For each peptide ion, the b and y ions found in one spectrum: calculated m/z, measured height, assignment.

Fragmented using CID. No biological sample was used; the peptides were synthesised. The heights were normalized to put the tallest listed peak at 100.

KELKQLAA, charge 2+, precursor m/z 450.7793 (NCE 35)
161.092	10	y(2)
258.145	4	b(2)
274.176	4	y(3)
370.737	17	b(6)^2
371.229	38	b(3)
402.235	8	y(4)
406.255	100	b(7)^2
499.324	12	b(4)
530.330	8	y(5)
627.382	8	b(5)
643.414	33	y(6)
740.466	19	b(6)
772.456	54	y(7)

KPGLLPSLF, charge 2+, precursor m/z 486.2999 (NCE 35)
166.086	36	y(1)
226.155	3	b(2)
279.170	9	y(2)
347.218	4	b(7)^2
366.202	2	y(3)
396.261	50	b(4)
403.760	16	b(8)^2
463.255	34	y(4)
509.345	30	b(5)
576.339	21	y(5)
606.397	3	b(6)
689.423	4	y(6)
693.429	17	b(7)
746.445	2	y(7)
806.513	100	b(8)
843.497	2	y(8)

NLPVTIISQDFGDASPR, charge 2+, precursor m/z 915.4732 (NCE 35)
272.172	7	y(2)
359.204	17	y(3)
424.255	3	b(4)
430.241	9	y(4)
525.303	4	b(5)
545.268	8	y(5)
602.289	14	y(6)
638.387	12	b(6)
749.358	12	y(7)
751.471	18	b(7)
801.910	100	y(15)^2
838.503	8	b(8)
858.452	2	y(16)^2
864.385	19	y(8)
966.562	4	b(9)
992.443	15	y(9)
1079.475	51	y(10)
1081.589	7	b(10)
1192.559	48	y(11)
1228.657	7	b(11)
1285.679	4	b(12)
1305.643	9	y(12)
1400.706	5	b(13)
1406.691	10	y(13)
1471.743	14	b(14)
1558.775	14	b(15)
1602.812	6	y(15)

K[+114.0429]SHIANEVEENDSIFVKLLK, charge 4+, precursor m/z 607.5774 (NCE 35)
260.197	1	y(2)
290.664	2	b(4)^2
326.182	12	b(5)^2
330.177	1	b(2)
354.890	3	y(9)^3
373.281	3	y(3)
374.260	6	y(6)^2
383.204	10	b(6)^2
430.802	4	y(7)^2
447.725	53	b(7)^2
455.885	2	b(11)^3
467.236	10	b(3)
474.318	8	y(8)^2
478.933	3	y(12)^3
497.259	52	b(8)^2
501.376	4	y(4)
511.956	14	y(13)^3
523.238	4	b(13)^3
531.832	5	y(9)^2
554.970	1	y(14)^3
561.781	15	b(9)^2
580.320	11	b(4)
588.853	37	y(10)^2
592.984	3	y(15)^3
600.444	2	y(5)
626.302	3	b(10)^2
651.357	8	b(5)
653.374	28	y(11)^2
654.358	16	y(17)^3
683.323	2	b(11)^2
685.676	1	b(17)^3
700.044	8	y(18)^3
717.896	100	y(12)^2
723.371	4	b(18)^3
729.055	2	y(19)^3
740.837	5	b(12)^2
747.513	13	y(6)
765.400	4	b(6)
767.430	33	y(13)^2
784.353	7	b(13)^2
831.951	15	y(14)^2
840.895	3	b(14)^2
860.597	2	y(7)
888.973	28	y(15)^2
894.443	12	b(7)
914.429	1	b(15)^2
924.491	7	y(16)^2
947.629	3	y(8)
963.963	3	b(16)^2
993.511	3	b(8)
1028.011	1	b(17)^2
1084.553	1	b(18)^2

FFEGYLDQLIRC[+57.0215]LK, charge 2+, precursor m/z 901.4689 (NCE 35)
295.144	6	b(2)
420.228	10	y(3)
424.187	8	b(3)
465.781	2	y(7)^2
481.208	7	b(4)
523.295	3	y(8)^2
576.329	37	y(4)
579.837	4	y(9)^2
644.271	17	b(5)
661.368	6	y(10)^2
689.413	81	y(5)
689.879	22	y(11)^2
691.859	11	b(11)^2
754.401	41	y(12)^2
757.356	53	b(6)
771.874	16	b(12)^2
802.497	31	y(6)
827.935	43	y(13)^2
872.383	53	b(7)
930.555	100	y(7)
1000.441	5	b(8)
1045.582	43	y(8)
1113.525	12	b(9)
1158.666	43	y(9)
1226.609	14	b(10)
1321.730	8	y(10)
1378.751	18	y(11)
1382.710	28	b(11)
1507.794	12	y(12)
1542.741	8	b(12)
1655.825	23	b(13)